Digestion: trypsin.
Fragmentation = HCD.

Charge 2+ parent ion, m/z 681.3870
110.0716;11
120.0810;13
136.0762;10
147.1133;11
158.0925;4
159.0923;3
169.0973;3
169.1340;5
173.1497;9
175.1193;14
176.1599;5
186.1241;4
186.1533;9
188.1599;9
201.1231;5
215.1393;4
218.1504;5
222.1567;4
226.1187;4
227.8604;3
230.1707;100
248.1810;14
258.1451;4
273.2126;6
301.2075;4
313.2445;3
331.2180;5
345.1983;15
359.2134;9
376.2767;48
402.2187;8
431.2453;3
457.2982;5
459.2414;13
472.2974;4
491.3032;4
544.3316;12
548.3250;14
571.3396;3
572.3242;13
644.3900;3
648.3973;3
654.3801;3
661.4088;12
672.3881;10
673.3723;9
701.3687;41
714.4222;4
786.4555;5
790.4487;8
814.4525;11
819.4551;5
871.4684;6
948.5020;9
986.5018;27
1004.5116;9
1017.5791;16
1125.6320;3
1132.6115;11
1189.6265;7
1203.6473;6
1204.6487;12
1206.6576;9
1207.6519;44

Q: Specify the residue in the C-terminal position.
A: That is lysine (K).

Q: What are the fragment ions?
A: 230.1707 tag ion, 345.1983 b1, 376.2767 y1, 402.2187 b2, 431.2453 a3, 459.2414 b3, 491.3032 y2, 544.3316 a4, 548.3250 y3, 572.3242 b4, 661.4088 y4, 672.3881 prec-18^2+, 673.3723 a5, 701.3687 b5, 786.4555 a6, 790.4487 y5, 814.4525 b6, 871.4684 b7, 986.5018 b8, 1017.5791 y8

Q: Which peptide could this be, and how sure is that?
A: [+229.1629]-DGGLELGDK[+229.1629], 99%

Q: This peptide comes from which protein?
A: Brahma associated protein 155 kDa (mor, Q9VF03), residues 595 to 603.